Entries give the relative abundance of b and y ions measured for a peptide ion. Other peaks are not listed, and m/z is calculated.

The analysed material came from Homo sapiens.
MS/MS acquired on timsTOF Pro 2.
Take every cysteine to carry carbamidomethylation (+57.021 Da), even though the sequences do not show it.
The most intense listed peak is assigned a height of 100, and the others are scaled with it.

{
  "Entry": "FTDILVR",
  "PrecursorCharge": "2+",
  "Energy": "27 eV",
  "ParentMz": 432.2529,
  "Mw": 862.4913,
  "mz_values": [249.1234, 364.1503, 387.2714, 477.2344, 500.3555, 615.3824, 716.4301],
  "intensity_values": [37, 27, 51, 22, 100, 90, 79],
  "ann": ["b2", "b3", "y3", "b4", "y4", "y5", "y6"]
}

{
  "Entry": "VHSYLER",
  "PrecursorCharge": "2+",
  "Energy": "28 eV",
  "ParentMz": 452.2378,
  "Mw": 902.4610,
  "mz_values": [237.1346, 304.1616, 417.2456, 580.3090, 667.3409, 729.3566, 804.3999],
  "intensity_values": [65, 54, 74, 66, 100, 34, 33],
  "ann": ["b2", "y2", "y3", "y4", "y5", "b6", "y6"]
}

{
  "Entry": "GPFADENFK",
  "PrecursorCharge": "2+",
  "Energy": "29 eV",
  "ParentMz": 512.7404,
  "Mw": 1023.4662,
  "mz_values": [302.1499, 373.1870, 408.2242, 488.2140, 537.2667, 652.2937, 723.3308, 870.3992, 878.3679],
  "intensity_values": [100, 32, 47, 31, 33, 27, 68, 44, 24],
  "ann": ["b3", "b4", "y3", "b5", "y4", "y5", "y6", "y7", "b8"]
}

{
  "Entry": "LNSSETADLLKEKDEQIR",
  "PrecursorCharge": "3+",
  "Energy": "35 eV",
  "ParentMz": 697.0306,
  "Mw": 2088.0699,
  "mz_values": [228.1343, 545.3042, 579.8275, 660.3311, 729.4016, 779.9254, 788.4261, 837.4150, 844.4467, 887.9627, 901.4443, 917.4687, 931.4787, 988.5002, 1045.5636, 1158.6477],
  "intensity_values": [46, 8, 52, 49, 31, 71, 43, 34, 23, 70, 47, 25, 55, 100, 21, 34],
  "ann": ["b2", "y4", "y9^2", "y5", "y12^2", "y13^2", "y6", "b15^2", "y14^2", "y15^2", "b16^2", "y7", "y16^2", "y17^2", "y8", "y9"]
}

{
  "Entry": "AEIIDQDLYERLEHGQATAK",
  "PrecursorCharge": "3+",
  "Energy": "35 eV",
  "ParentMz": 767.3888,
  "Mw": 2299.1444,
  "mz_values": [314.1711, 427.2551, 575.3148, 701.8573, 712.3737, 758.3994, 785.3676, 815.9128, 841.4163, 879.9421, 937.4556, 993.9976, 1042.0082, 1050.5397],
  "intensity_values": [71, 84, 45, 100, 64, 52, 37, 38, 41, 40, 62, 87, 47, 34],
  "ann": ["b3", "b4", "y6", "y12^2", "y7", "y13^2", "b7", "y14^2", "y8", "y15^2", "y16^2", "y17^2", "b18^2", "y18^2"]
}

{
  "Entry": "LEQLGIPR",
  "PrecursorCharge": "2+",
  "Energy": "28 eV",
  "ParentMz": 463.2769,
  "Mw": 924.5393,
  "mz_values": [243.1339, 272.1717, 371.1925, 442.2773, 541.2980, 555.3613, 683.4199, 812.4625],
  "intensity_values": [26, 47, 35, 46, 20, 48, 100, 21],
  "ann": ["b2", "y2", "b3", "y4", "b5", "y5", "y6", "y7"]
}

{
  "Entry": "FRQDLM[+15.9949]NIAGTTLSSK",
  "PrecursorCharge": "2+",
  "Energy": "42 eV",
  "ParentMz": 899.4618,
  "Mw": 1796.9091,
  "mz_values": [434.2609, 535.3086, 547.2623, 693.3777, 764.4149, 921.4247, 1105.5459, 1251.6613],
  "intensity_values": [66, 96, 100, 63, 31, 75, 48, 91],
  "ann": ["y4", "y5", "b4", "y7", "y8", "b7", "b9", "y12"]
}

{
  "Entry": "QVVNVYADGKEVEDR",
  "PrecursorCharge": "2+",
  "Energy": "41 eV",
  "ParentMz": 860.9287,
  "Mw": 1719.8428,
  "mz_values": [441.2456, 947.4429, 1018.4800, 1181.5433, 1394.6547, 1493.7230],
  "intensity_values": [73, 25, 80, 100, 86, 63],
  "ann": ["b4", "y8", "y9", "y10", "y12", "y13"]
}

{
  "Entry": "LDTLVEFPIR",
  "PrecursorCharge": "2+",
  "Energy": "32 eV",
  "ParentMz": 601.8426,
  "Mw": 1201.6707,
  "mz_values": [330.1660, 385.2558, 443.2500, 532.3242, 661.3668, 671.3610, 760.4352, 873.5193, 974.5670, 1089.5939],
  "intensity_values": [43, 52, 37, 50, 68, 38, 100, 31, 50, 31],
  "ann": ["b3", "y3", "b4", "y4", "y5", "b6", "y6", "y7", "y8", "y9"]
}

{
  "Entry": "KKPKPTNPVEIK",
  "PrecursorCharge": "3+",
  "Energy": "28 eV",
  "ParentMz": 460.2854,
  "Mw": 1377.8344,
  "mz_values": [389.2395, 625.8770, 794.4883, 800.4512, 897.5040],
  "intensity_values": [100, 63, 68, 74, 65],
  "ann": ["y3", "y11^2", "b7", "y7", "y8"]
}

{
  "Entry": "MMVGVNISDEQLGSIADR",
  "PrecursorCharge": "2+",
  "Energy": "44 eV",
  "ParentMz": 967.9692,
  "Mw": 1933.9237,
  "mz_values": [263.0883, 290.1459, 361.1830, 362.1566, 419.1781, 474.2671, 518.2465, 561.2991, 618.3206, 632.2895, 731.4046, 745.3735, 832.4056, 859.4632, 947.4325, 988.5058, 1076.4751, 1103.5327, 1190.5648, 1303.6488, 1317.6177, 1417.6918, 1461.6713, 1516.7601, 1574.7552, 1672.8501],
  "intensity_values": [31, 47, 48, 48, 35, 43, 29, 31, 100, 25, 30, 28, 21, 29, 20, 53, 31, 19, 53, 17, 23, 25, 7, 14, 26, 17],
  "ann": ["b2", "y2", "y3", "b3", "b4", "y4", "b5", "y5", "y6", "b6", "y7", "b7", "b8", "y8", "b9", "y9", "b10", "y10", "y11", "y12", "b12", "y13", "b14", "y14", "b15", "y16"]
}

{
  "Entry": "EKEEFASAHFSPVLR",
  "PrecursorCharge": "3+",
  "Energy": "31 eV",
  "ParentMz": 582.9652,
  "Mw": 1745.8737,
  "mz_values": [258.1448, 428.2454, 463.7640, 484.3242, 542.7985, 571.3562, 680.8120, 680.8541, 718.4246, 730.3463, 745.3754, 855.4835, 892.4047, 926.5207],
  "intensity_values": [27, 100, 29, 36, 24, 16, 31, 19, 15, 24, 21, 17, 11, 21],
  "ann": ["b2", "y7^2", "y8^2", "y4", "y10^2", "y5", "b12^2", "y12^2", "y6", "b13^2", "y13^2", "y7", "b8", "y8"]
}